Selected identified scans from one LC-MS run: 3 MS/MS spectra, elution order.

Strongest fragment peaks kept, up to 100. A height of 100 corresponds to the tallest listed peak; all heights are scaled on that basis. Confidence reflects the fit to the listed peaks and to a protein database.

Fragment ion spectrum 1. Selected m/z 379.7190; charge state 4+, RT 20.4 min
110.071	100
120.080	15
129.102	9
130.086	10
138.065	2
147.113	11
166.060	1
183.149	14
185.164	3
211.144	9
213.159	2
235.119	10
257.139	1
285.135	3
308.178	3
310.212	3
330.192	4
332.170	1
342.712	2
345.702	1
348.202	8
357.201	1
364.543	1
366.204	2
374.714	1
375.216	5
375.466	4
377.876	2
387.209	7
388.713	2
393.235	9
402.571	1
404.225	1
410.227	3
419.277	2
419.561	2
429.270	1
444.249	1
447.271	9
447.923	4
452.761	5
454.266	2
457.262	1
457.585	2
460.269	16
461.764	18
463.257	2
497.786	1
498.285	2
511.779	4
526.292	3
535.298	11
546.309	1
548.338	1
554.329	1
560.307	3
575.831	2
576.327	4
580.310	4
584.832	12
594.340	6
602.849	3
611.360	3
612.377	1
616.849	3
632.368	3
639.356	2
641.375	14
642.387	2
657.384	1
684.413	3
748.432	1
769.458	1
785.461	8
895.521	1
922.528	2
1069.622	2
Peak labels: {"110.071": "imm. H", "461.764": "y8(2+)", "460.269": "y12(3+)", "120.080": "imm. F", "183.149": "int(PL-CO)", "641.375": "y11(2+)", "584.832": "y10(2+)", "147.113": "y1", "535.298": "y9(2+)", "235.119": "b2", "130.086": "y1-NH3", "129.102": "y1-H2O", "211.144": "int(PL)", "447.271": "b4", "393.235": "y7(2+)", "348.202": "b3", "785.461": "y7", "387.209": "b10(3+)", "594.340": "b5", "375.216": "precursor-H2O(4+)", "452.761": "y8-H2O(2+)", "330.192": "b3-H2O", "576.327": "b5-H2O", "580.310": "b10(2+)", "375.466": "precursor-NH3(4+)", "684.413": "y6", "308.178": "y8(3+)", "185.164": "int(LV-CO)", "632.368": "y11-H2O(2+)", "310.212": "int(PLV)", "285.135": "int(FH)", "526.292": "y9-H2O(2+)", "419.561": "b11(3+)", "922.528": "y8", "366.204": "b6(2+)", "213.159": "int(LV)", "575.831": "y10-H2O(2+)", "419.277": "a4", "342.712": "y6(2+)", "257.139": "int(FH-CO)", "357.201": "y9(3+)"}
Ranking: {"HPLVFHTNRGPIK": "secure, 99%"}

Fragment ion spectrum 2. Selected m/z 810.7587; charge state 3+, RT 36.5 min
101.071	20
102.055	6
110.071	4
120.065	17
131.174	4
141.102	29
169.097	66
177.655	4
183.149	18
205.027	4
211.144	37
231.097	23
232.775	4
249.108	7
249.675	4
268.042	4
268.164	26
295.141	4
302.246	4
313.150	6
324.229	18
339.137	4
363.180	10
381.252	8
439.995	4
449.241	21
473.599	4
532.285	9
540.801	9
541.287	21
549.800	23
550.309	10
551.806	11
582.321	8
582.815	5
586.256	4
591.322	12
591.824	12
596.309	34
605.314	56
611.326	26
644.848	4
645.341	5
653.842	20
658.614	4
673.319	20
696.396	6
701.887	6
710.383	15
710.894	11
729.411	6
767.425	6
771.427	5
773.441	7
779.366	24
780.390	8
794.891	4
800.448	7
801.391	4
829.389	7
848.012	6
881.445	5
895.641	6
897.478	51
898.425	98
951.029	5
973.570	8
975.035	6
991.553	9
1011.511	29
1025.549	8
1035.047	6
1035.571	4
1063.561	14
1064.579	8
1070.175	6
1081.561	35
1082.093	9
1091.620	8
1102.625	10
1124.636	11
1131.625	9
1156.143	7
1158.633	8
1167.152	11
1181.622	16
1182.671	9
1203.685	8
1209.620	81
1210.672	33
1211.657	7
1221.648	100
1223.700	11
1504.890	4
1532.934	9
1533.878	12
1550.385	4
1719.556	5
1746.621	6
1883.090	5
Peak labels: {"1221.648": "y11", "898.425": "y8", "1209.620": "b12", "169.097": "b2", "605.314": "b12(2+)", "897.478": "b9", "211.144": "int(PL)", "1081.561": "b11", "596.309": "b12-H2O(2+)", "141.102": "a2", "1011.511": "y9", "611.326": "y11(2+)", "268.164": "b3", "231.097": "y2-H2O", "541.287": "b11(2+)", "449.241": "b9(2+)", "101.071": "imm. Q", "673.319": "y6", "653.842": "b13(2+)", "324.229": "int(PLL)", "183.149": "int(PL-CO)", "120.065": "y1", "1181.622": "a12", "710.383": "b14(2+)", "1063.561": "b11-H2O", "363.180": "int(PQH)", "532.285": "b11-H2O(2+)", "381.252": "b4", "249.108": "y2", "1035.047": "b20(2+)", "102.055": "y1-H2O", "313.150": "int(PSQ)", "110.071": "imm. H", "295.141": "int(PSQ-H2O)"}
Ranking: {"PAVLTRSGDPSQPLLPQHSSLET": "secure, 99%"}

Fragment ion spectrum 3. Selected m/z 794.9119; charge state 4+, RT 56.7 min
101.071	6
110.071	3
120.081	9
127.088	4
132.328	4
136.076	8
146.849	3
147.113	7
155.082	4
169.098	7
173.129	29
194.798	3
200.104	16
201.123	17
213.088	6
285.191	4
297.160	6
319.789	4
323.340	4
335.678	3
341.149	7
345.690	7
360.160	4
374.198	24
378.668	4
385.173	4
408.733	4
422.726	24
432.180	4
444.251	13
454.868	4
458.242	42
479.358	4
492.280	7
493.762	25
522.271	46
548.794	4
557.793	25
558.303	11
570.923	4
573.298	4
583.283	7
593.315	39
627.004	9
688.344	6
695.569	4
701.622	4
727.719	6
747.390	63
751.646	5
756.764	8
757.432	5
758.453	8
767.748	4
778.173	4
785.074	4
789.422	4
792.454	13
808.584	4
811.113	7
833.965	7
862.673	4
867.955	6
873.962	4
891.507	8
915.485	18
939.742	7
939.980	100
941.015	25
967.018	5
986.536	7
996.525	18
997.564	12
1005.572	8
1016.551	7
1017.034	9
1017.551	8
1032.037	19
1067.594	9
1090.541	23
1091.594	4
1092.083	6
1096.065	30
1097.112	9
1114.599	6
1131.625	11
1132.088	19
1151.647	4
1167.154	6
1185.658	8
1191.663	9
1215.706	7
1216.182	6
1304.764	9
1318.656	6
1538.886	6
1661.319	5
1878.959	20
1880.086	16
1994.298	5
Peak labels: {"939.980": "y15(2+)", "747.390": "b9", "522.271": "b13(2+)", "458.242": "b11(2+)", "593.315": "b7", "1096.065": "y19(2+)", "557.793": "b14(2+)", "493.762": "b12(2+)", "422.726": "b10(2+)", "374.198": "b9(2+)", "1878.959": "y15", "1032.037": "y17(2+)", "915.485": "b11", "996.525": "y16(2+)", "200.104": "int(AAG)", "120.081": "imm. F", "891.507": "y7", "345.690": "b8(2+)", "169.098": "int(PA)", "147.113": "y1", "213.088": "int(PD)", "297.160": "b7(2+)", "101.071": "imm. Q", "548.794": "b14-H2O(2+)", "127.088": "int(PG-CO)", "155.082": "int(PG)"}
Ranking: {"RPGPGAGPGPAAGAALPDQSFLWNVFQRVDK": "probable, 90%"}

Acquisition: The origin of the sample is Homo sapiens. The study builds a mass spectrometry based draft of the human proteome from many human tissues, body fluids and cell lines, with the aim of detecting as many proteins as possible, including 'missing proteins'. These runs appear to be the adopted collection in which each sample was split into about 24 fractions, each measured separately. Dissociation method: HCD.